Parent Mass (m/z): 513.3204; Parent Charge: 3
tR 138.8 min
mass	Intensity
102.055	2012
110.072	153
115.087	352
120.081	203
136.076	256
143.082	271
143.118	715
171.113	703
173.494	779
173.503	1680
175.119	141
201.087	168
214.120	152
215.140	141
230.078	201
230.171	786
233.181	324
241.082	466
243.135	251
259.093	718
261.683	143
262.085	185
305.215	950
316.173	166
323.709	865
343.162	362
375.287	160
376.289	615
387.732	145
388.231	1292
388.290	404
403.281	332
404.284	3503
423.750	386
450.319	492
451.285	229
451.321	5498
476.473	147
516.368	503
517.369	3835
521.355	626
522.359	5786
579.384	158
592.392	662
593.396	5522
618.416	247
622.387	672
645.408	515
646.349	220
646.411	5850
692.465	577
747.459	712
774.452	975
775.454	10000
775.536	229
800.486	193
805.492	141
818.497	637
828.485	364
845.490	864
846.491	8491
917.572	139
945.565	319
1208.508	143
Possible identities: {"(+304.21)-VLEEAVAAK(+304.21)": 0.99}
Mods: a TMTpro tag on the N-terminus and a TMTpro tag on K9; Share of listed intensity explained: 79%; Cleavages seen: 8 of 8; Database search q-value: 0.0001; Observed mass: 1536.939 Da; Order taken from the database: none
What each peak is:
- 451.321: y1+
- 522.359: y2+
- 261.683: y2++
- 593.396: y3+
- 692.465: y4+
- 404.284: b1+
- 517.369: b2+
- 646.411: b3+
- 775.454: b4+
- 846.491: b5+
- 945.565: b6+
- 828.485: b5-H2O+
- 376.289: a1+
- 618.416: a3+
- 747.459: a4+
- 818.497: a5+
- 917.572: a6+
- 115.087: int(AA-CO)
- 143.082: int(AA)
- 143.118: int(AV-CO)
- 171.113: int(AV)
- 201.087: int(EA)
- 215.140: int(LE-CO)
- 241.082: int(EE-H2O)
- 243.135: int(LE)
- 259.093: int(EE)
- 102.055: imm(E)
- 305.215: tag ion

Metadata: The sample was sourced from Mus musculus. The peptides result from digestion with trypsin. Mass spectrometer Orbitrap Fusion, fragmentation HCD.